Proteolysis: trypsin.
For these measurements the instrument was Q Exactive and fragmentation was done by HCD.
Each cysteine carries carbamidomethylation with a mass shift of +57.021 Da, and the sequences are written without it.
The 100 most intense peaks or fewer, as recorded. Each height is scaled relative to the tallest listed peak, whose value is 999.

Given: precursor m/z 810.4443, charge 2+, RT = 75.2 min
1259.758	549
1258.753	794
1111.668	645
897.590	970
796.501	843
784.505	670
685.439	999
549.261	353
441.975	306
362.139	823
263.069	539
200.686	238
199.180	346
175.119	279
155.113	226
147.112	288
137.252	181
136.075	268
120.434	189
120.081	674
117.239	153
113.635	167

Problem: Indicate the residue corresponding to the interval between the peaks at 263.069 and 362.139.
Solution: Delta = 99.070; match: valine (V) (residue mass 99.068).

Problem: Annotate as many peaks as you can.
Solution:
120.081  imm(F)
175.119  y1
263.069  b2
362.139  b3
685.439  y6
784.505  y7
897.590  y8
1258.753  y11
1259.758  y11 13C

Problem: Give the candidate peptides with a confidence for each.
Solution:
  M(ox)DVFDVLVGINLLR, probability 99%

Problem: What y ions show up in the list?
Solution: y1, y6, y7, y8 and y11.

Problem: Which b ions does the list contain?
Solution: b2 and b3.

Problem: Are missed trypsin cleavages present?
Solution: No.

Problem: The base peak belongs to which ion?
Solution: m/z: 685.439 | Ion: y6 | Description: the last 6 residues (GINLLR), charge 1+